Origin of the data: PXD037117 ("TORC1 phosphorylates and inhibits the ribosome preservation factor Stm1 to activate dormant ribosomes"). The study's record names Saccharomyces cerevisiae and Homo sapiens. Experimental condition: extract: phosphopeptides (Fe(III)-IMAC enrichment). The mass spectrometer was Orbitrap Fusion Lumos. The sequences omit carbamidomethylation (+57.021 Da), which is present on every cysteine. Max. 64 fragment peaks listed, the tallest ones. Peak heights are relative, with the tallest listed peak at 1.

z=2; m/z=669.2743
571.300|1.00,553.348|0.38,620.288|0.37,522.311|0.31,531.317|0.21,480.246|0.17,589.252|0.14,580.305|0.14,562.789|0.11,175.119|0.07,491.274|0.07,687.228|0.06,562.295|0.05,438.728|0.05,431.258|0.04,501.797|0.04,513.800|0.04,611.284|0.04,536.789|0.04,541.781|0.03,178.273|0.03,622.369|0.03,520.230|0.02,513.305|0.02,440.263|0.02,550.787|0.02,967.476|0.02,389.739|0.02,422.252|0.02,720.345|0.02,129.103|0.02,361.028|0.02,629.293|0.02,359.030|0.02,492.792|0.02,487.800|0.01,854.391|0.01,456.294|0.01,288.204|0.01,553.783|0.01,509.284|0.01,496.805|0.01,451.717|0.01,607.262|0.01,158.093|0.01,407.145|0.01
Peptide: S(ph)LT(ph)RS(ph)PPAIR
Confidence in the match: very high
Other candidates: nothing close
PTMs: phosphorylation on S1, phosphorylation on T3 and phosphorylation on S5
Calculated monoisotopic mass: 1336.5343 Da
Error: -0.2 ppm
Precursor neutral mass: 1336.534 Da
Order not fixed by the main ion series: S1-T3, P7-A8
Peak annotations: y1-NH3 at 158.09 | y1 at 175.12 | y2 at 288.20 | y7-H3PO4 2+ at 389.74 | y7 2+ at 438.73 | y4 at 456.29 | y8-H3PO4 2+ at 480.25 | b4-H3PO4 at 520.23 | y9-H3PO4 2+ at 536.79 | y5 at 553.35 | precursor-H3PO4 2+ at 620.29 | y6-H3PO4 at 622.37 | b5-H3PO4 at 687.23 | y6 at 720.35